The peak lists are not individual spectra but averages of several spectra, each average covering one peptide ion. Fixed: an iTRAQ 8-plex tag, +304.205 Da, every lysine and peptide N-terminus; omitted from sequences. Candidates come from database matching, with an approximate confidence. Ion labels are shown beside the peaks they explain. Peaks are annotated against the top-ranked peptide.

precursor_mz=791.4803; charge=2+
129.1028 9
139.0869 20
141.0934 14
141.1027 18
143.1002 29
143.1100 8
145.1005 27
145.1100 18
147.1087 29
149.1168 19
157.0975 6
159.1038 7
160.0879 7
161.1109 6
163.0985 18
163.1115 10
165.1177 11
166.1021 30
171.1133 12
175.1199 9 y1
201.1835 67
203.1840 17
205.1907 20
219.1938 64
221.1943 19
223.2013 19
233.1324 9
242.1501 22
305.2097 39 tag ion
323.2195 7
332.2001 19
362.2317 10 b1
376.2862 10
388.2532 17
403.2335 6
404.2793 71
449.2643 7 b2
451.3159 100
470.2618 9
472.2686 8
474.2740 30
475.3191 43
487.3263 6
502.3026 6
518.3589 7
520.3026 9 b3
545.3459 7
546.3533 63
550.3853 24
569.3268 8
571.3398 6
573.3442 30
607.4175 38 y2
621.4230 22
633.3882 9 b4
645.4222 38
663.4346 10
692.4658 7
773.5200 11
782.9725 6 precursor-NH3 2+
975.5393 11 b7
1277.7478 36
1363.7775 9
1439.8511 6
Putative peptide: GSALINDKR (0.90)
Modified residues: only the fixed ones
Calculated mass: 1580.9460 Da
Matched intensity: 11%
Source protein: Aspartate aminotransferase (aspC, P00509)
Location: 86-94
Order taken from the database: I5-D7

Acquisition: Organism(s): Escherichia coli. The fragmentation method was HCD.